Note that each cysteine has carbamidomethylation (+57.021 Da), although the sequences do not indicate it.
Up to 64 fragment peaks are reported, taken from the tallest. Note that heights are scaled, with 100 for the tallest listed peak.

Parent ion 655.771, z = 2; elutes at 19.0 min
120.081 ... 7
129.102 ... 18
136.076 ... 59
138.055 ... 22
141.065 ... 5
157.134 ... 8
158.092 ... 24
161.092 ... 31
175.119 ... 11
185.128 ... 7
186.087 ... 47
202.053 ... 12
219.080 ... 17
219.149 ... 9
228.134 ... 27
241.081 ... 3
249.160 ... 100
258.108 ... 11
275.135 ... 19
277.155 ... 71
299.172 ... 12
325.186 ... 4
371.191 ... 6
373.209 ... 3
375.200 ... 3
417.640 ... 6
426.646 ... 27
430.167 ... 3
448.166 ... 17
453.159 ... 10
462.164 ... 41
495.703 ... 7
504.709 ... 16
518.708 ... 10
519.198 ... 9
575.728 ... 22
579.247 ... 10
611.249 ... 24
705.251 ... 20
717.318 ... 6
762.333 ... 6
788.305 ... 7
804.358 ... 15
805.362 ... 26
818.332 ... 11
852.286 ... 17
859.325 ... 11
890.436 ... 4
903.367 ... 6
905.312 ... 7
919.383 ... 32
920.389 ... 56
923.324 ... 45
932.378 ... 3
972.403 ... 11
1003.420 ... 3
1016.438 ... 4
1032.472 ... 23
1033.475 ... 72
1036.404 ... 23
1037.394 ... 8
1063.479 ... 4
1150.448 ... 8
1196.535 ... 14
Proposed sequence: AM[Oxidation]KDDCDALNAA - 0.99
Modifications: oxidation on M2; Elemental formula: C50H83N15O22S2; Theoretical neutral mass: 1309.5279 Da; Backbone bonds with an ion: 6 of 11; Protein match: Uncharacterized protein (PSYICH_LOCUS2983, A0A9P0CMK9); Location: 219-230; Species: Psylliodes chrysocephalus; Neutral mass: 1309.527 Da
Fragment assignments: 161.092 (y2+), 275.135 (y3+), 219.080 (b2+), 852.286 (b7+), 426.646 (b7++), 923.324 (b8+), 462.164 (b8++), 1036.404 (b9+), 518.708 (b9++), 1150.448 (b10+), 575.728 (b10++), 611.249 (b11++), 258.108 (y3-NH3+), 371.191 (y4-NH3+), 417.640 (b7-H2O++), 859.325 (b8-CH4SO+), 905.312 (b8-H2O+), 453.159 (b8-H2O++), 972.403 (b9-CH4SO+), 299.172 (ALN internal)

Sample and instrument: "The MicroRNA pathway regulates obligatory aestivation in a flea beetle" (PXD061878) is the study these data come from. organism=Psylliodes chrysocephalus. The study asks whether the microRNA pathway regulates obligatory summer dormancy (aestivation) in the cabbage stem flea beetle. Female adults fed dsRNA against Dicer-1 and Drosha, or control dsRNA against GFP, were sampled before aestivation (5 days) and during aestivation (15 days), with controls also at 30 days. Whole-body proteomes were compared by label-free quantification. Recorded for this sample: material: whole body, adult females (pool of 4). Enzymatic digestion was performed using trypsin. Fragmentation was carried out by HCD, with Q Exactive as the instrument.